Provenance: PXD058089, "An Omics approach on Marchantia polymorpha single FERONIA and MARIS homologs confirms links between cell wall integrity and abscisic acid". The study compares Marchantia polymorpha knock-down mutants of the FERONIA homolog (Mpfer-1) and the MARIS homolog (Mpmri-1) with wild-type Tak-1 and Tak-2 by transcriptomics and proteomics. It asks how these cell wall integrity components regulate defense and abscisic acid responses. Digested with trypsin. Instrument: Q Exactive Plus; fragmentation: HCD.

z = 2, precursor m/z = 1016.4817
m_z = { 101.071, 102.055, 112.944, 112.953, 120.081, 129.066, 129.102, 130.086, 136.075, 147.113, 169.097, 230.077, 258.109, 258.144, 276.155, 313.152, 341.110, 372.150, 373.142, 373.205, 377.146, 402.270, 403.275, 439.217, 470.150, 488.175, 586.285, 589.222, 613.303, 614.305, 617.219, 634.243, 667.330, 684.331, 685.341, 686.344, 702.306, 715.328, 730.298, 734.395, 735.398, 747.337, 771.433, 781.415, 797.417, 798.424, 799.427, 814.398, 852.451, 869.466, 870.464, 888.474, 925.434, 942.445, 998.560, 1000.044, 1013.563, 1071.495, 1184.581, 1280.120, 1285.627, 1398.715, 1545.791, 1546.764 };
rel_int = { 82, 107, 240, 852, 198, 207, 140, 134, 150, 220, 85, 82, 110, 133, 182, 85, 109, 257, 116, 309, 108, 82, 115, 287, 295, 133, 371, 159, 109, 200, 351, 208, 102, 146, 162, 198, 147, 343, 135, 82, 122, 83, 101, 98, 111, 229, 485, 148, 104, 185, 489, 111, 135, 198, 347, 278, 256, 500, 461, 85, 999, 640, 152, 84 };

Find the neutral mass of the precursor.
That works out to 2030.949 Da: (m/z − 1.00728) × 2.

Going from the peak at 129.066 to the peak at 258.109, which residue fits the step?
The distance between the peaks is 129.043, which fits the residue mass of glutamate (E), 129.043.

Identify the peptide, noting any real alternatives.
GAEDNFLTLEQVEFYEK
Assignment confidence: confident, 99%
Could also be: none close

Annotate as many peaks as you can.
ion	m/z
y1	147.113
y2	276.155
y3	439.217
y4	586.285
y5	715.328
y6	814.398
y7	942.445
y8	1071.495
y9	1184.581
y10	1285.627
y11	1398.715
y12	1545.791
b2	129.066
b3	258.109
b6	634.243
b7	747.337
y1-H2O	129.102
y1-NH3	130.086
y2-H2O	258.144
y7-NH3	925.434
b5-NH3	470.150
b6-NH3	617.219
b7-NH3	730.298
a2	101.071
DN internal	230.077
DNF internal	377.146
imm(E)	102.055
imm(F)	120.081
imm(Y)	136.075

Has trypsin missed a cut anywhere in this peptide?
No missed cleavages.

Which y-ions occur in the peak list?
y1, y2, y3, y4, y5, y6, y7, y8, y9, y10, y11 and y12.

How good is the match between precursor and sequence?
Expected m/z 1016.4809; deviation +0.8 ppm.